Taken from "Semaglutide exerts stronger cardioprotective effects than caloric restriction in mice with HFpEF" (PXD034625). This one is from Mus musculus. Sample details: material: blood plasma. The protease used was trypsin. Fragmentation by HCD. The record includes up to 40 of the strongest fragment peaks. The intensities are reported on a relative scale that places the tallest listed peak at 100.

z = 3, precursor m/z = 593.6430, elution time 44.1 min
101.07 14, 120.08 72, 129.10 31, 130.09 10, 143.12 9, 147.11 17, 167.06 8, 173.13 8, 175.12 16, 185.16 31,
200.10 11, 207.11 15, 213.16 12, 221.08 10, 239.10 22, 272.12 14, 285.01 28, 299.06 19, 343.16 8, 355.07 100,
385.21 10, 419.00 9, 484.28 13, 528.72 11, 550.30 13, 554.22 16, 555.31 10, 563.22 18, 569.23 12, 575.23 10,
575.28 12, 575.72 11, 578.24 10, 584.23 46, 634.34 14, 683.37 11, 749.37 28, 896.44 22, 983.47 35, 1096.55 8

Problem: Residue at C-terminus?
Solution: The residue is lysine (K).

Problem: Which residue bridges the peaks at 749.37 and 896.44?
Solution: Gap of 147.07 observed, consistent with residue mass 147.07 for phenylalanine (F).

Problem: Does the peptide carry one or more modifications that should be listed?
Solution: No modifications to list.

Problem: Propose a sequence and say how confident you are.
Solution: LVDGVAQISFDSETAVK
Confidence in the match: 99%

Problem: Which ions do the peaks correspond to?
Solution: 101.07 = immonium Q; 120.08 = immonium F; 129.10 = y1-H2O; 130.09 = y1-NH3; 147.11 = y1; 185.16 = a2; 213.16 = b2; 272.12 = internal VDG; 343.16 = internal DGVA; 385.21 = b4; 484.28 = b5; 555.31 = b6; 634.34 = y6; 683.37 = b7; 749.37 = y7; 896.44 = y8; 983.47 = y9; 1096.55 = y10

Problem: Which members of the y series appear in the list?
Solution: y1, y6, y7, y8, y9 and y10.

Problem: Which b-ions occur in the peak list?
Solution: b2, b4, b5, b6 and b7.

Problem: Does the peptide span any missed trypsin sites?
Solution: No missed cleavages.

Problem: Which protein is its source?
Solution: Complement C5 (C5, P06684), residues 292 to 308; number of other genes with the same peptide: 1.